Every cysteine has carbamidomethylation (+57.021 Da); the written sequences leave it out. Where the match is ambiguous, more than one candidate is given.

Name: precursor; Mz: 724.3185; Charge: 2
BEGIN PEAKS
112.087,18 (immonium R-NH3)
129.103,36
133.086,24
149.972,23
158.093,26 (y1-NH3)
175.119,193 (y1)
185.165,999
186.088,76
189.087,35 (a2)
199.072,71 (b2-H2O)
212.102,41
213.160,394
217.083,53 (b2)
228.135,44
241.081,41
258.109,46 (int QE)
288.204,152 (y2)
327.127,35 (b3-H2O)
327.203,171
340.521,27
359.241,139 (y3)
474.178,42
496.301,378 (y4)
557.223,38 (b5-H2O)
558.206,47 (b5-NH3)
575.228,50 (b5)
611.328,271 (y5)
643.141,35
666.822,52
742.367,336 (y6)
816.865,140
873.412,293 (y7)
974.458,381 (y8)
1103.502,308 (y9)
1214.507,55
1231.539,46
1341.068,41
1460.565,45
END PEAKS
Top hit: DTQETMMDHALR
Match confidence: near certain, 99%
Could also be: -
PTMs: none | Chemical formula: C57H94N18O22S2 | Precursor mass error: -0.5 ppm | Matched intensity: 55% | From protein: Amyloid-beta A4 precursor protein-binding family A member 2 (APBA2, Q99767) | Observed mass: 1446.622 Da

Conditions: The sample analysed here came from Homo sapiens. Fragmented using HCD.